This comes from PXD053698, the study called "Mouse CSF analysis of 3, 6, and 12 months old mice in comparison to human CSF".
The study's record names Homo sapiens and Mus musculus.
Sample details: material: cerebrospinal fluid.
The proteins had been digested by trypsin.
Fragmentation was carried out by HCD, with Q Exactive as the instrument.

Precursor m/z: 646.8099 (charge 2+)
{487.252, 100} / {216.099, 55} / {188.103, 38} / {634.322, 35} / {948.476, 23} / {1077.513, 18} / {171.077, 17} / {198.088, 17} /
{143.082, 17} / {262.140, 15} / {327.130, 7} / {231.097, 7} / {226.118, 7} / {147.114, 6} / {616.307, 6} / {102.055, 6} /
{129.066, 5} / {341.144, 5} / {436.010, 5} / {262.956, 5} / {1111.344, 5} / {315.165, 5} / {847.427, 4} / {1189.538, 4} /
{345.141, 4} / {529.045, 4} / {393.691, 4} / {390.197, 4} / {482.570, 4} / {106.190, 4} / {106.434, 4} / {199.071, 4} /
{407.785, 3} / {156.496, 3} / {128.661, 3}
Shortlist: {"NTETNVFPQDK": "secure, 99%"}
PTMs: none | Elemental formula: C55H85N15O21 | Calculated monoisotopic mass: 1291.6044 Da | Precursor mass error: +0.6 ppm | Share of listed intensity explained: 81% | Bonds covered: 8 of 10 | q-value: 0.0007 | From protein: Leukemia inhibitory factor receptor (Lifr, P42703) | Position in protein: 244-254 | Precursor neutral mass: 1291.605 Da
Peak labels:
147.11  y1 +K
262.14  y2 +D
390.20  y3 +Q
487.25  y4 +P
634.32  y5 +F
847.43  y7 +NV
948.48  y8 +T
1077.51  y9 +E
216.10  b2 +NT
345.14  b3 +E
616.31  y5-H2O
198.09  b2-H2O
199.07  b2-NH3
327.13  b3-H2O
188.10  a2
226.12  internal PQ
231.10  internal TE
315.17  internal TNV
341.14  internal PQD
102.06  imm(E)